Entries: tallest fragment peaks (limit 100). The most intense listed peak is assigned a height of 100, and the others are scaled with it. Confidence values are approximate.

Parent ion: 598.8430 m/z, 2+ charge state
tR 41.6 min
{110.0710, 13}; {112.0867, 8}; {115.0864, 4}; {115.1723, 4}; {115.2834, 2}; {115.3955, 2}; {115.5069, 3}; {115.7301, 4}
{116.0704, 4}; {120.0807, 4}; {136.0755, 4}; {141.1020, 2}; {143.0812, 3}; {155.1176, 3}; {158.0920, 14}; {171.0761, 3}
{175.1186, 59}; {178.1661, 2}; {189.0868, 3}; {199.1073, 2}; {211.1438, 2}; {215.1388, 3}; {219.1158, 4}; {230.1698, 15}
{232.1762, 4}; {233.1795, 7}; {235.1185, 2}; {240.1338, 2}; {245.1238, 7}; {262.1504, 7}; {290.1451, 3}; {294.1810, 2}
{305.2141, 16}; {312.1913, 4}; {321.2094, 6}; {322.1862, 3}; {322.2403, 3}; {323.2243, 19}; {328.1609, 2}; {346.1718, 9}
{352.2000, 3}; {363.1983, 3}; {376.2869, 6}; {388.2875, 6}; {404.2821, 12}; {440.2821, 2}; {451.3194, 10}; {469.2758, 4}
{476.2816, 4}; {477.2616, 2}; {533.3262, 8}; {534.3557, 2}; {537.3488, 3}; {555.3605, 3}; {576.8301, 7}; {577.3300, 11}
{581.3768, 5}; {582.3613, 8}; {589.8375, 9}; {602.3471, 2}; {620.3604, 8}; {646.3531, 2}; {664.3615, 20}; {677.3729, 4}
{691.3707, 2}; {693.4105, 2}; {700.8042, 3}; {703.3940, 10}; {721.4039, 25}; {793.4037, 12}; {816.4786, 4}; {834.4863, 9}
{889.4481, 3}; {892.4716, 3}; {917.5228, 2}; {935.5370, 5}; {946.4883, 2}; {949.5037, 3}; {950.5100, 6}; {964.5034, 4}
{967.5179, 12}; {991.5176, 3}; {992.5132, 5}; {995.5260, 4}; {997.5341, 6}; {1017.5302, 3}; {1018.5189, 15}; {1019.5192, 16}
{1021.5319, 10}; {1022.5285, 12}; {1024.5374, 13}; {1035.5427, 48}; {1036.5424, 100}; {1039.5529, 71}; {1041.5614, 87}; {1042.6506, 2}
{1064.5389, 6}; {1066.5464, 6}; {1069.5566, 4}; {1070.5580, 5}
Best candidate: (tmtpro)-VQ(deam)STITSR
Match probability: 0.99
Mods: a TMTpro tag on the N-terminus and deamidation on Q2 | Chemical formula: C44[13C]7H90N12[15N]2O18 | Calculated mass: 1195.6733 Da | Precursor mass error: -1.6 ppm | Bond coverage: 7 of 7 | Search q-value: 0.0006 | Taxon: Homo sapiens | Neutral mass: 1195.671 Da | Residues the ladder does not order: none
Labelled peaks: y1 at 175.12; y2 at 262.15; y3 at 363.20; y4 at 476.28; y5 at 577.33; y6 at 664.36; y7 at 793.40; b1 at 404.28; b2 at 533.33; b3 at 620.36; b4 at 721.40; b5 at 834.49; b6 at 935.54; y1-17 at 158.09; y2-17 at 245.12; y3-17 at 346.17; y6-18 at 646.35; b3-18 at 602.35; b4-18 at 703.39; b5-18 at 816.48; b6-18 at 917.52; a1 at 376.29; a4 at 693.41; precursor-18^2 at 589.84; R-17 immonium at 112.09; whole tag at 305.21

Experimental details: Source organism: Homo sapiens. Proteolytic enzyme: trypsin. Fragmentation: HCD; instrument: Orbitrap Exploris 480.